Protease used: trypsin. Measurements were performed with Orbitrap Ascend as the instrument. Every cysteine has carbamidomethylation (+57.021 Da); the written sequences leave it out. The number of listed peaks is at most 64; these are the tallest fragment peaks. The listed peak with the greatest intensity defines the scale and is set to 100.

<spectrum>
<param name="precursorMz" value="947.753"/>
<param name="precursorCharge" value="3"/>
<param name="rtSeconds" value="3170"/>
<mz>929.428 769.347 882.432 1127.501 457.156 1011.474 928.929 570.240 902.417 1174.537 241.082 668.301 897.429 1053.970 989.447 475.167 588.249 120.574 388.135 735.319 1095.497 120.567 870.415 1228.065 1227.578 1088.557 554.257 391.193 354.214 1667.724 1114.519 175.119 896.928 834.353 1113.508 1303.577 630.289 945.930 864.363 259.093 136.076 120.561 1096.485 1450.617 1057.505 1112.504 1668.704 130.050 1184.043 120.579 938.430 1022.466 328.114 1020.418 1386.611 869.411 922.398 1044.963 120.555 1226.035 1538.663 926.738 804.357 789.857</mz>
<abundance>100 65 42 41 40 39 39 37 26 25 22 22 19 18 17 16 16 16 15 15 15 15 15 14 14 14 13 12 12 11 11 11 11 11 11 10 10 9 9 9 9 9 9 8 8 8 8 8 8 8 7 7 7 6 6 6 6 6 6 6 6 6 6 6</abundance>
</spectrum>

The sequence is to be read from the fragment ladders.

Precursor m/z = 947.753, charge = 3+, neutral mass = 2840.237 Da.

y ions read from the C-terminal end; the starting point is water plus a proton (19.018):
y1 175.119: +156.101 = R
y3 391.193: +216.074 = a gap that may be D + T, or E + S (this step gives no order)
y4 554.257: +163.064 = Y
y5 668.301: +114.044 = N
y6 769.347: +101.046 = T
y7 882.432: +113.085 = L/I
y8 1011.474: +129.042 = E
y9 1174.537: +163.063 = Y
y10 1303.577: +129.040 = E
y11 1450.617: +147.040 = M(+15.99)
End of the y ladder to MH+: 1390.63 = an open gap

The b ladder begins at 1.007 (a proton) and is read from the N-terminus:
b1 130.050: +129.043 = tentatively E
b2 259.093: +129.043 = E
b3 388.135: +129.042 = E
b4 475.167: +87.032 = S
b5 588.249: +113.082 = L/I
b6 735.319: +147.070 = F
b7 864.363: +129.044 = E
b? 1538.663: +674.300 = an open gap
b? 1667.724: +129.061 = E

Joining the ladders at b 864.363 and y 1450.617: 527.27 = an open gap

These singly charged ions give only part of the sequence: [129.043]EESLFE[527.27]M[+15.9949]EYELTNY[216.074]R. L = Leu or Ile.

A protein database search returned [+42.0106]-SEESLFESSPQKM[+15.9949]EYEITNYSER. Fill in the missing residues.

Gap 129.043 -> [+42.0106]-S (129.043)
Gap 527.27 -> SSPQK (527.270)
Gap 216.074 -> SE (216.075)
Peptide mass: 2840.233 Da (calculated).

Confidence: 99%
Annotated peaks:
b1: 130.050
immonium Y: 136.076
y1: 175.119
b2-H2O: 241.082
b2: 259.093
int. PQK: 354.214
b3: 388.135
y3: 391.193
b4-H2O: 457.156
b4: 475.167
y4: 554.257
b5-H2O: 570.240
b5: 588.249
int. PQKM[+15.9949]E: 630.289
y5: 668.301
b6: 735.319
y6: 769.347
y12++: 789.857
b14++: 834.353
b7: 864.363
y14-CH4SO++: 870.415
y7: 882.432
y14++: 902.417
y15++: 945.930
y16++: 989.447
y8: 1011.474
b9-H2O: 1020.418
y17-H2O++: 1044.963
y17++: 1053.970
y18-CH4SO++: 1095.497
y18++: 1127.501
y9: 1174.537
y19++: 1184.043
b20++: 1226.035
y10: 1303.577
y11-CH4SO: 1386.611
y11: 1450.617
b13: 1538.663
b14: 1667.724